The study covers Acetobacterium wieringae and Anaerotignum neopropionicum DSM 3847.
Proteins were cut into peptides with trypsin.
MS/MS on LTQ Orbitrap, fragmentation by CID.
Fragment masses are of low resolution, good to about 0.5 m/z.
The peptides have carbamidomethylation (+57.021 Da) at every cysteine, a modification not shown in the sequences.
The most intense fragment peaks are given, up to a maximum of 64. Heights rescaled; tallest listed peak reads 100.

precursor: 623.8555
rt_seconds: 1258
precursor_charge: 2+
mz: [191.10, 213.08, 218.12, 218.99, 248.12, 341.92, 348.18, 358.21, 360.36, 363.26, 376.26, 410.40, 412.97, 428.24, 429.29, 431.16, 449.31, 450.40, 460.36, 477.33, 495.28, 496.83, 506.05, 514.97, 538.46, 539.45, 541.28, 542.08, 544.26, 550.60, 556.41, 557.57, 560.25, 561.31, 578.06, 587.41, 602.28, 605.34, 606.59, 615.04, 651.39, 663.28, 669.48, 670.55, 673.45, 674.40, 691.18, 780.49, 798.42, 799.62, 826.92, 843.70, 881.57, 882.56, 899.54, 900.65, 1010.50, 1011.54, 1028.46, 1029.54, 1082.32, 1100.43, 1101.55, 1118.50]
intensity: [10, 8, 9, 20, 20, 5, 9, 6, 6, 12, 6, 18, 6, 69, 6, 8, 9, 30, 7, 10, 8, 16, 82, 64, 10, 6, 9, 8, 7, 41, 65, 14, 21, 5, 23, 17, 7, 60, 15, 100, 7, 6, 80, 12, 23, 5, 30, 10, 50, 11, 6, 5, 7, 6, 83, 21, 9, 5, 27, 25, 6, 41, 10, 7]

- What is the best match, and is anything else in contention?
  * FAETEIKPIAK | very strong

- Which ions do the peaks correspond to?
  615.04 = prec-H2O^2, 899.54 = y8, 669.48 = y6, 428.24 = y4, 556.41 = y5, 514.97 = y9^2, 798.42 = y7, 1100.43 = b10, 550.60 = y10^2 or b10^2, 691.18 = b6, 450.40 = y8^2, 1028.46 = y9, 578.06 = b5, 560.25 = b5-H2O, 900.65 = y8 M+1, 218.99 = b2, 410.40 = b7^2 or y4-H2O, 557.57 = y5 M+1, 670.55 = y6 M+1, 780.49 = y7-H2O, 1101.55 = b10 M+1, 191.10 = a2, 449.31 = b4, 1010.50 = y9-H2O, 218.12 = y2, 348.18 = b3, 431.16 = b4-H2O, 651.39 = y6-H2O, 881.57 = y8-H2O, 663.28 = a6, 429.29 = y4 M+1, 561.31 = b5-H2O M+1